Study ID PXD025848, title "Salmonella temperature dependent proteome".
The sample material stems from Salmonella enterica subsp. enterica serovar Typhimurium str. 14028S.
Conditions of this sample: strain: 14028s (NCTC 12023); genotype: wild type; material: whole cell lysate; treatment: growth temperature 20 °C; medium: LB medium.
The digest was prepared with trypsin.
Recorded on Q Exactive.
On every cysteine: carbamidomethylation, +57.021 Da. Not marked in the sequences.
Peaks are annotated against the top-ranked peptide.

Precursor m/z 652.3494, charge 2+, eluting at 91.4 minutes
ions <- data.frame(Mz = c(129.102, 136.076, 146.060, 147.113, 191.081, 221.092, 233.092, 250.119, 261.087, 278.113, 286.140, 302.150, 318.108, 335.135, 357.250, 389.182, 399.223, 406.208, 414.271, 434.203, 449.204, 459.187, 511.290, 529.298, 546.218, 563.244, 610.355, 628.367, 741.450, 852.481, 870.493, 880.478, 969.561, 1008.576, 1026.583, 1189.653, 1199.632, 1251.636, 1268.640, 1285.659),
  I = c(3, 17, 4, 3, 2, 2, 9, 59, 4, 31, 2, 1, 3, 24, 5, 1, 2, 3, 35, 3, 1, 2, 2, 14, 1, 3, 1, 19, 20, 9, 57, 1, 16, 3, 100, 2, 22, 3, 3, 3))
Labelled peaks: y1 at 147.113 | y3 at 357.250 | y4 at 414.271 | y5 at 529.298 | y6 at 628.367 | y7 at 741.450 | y8 at 870.493 | y9 at 969.561 | y10 at 1026.583 | y11 at 1189.653 | b2 at 278.113 | b3 at 335.135 | b4 at 434.203 | b5 at 563.244 | y1-H2O at 129.102 | y5-H2O at 511.290 | y6-H2O at 610.355 | y8-H2O at 852.481 | y10-H2O at 1008.576 | b2-NH3 at 261.087 | b3-NH3 at 318.108 | b5-NH3 at 546.218 | a2 at 250.119 | a4 at 406.208 | internal YG at 221.092 | internal GVE at 286.140 | internal GVEI at 399.223 | internal YGVE at 449.204 | imm. Y at 136.076
Assignment: NYGVEIVDGPLK
Reliability: 99%
Close rivals: -
PTMs: none; Calculated mass: 1302.6820 Da; Precursor mass error: +1.7 ppm; Explained intensity: 90%; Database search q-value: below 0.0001; Precursor neutral mass: 1302.684 Da; Order not fixed by the main ion series: P10-L11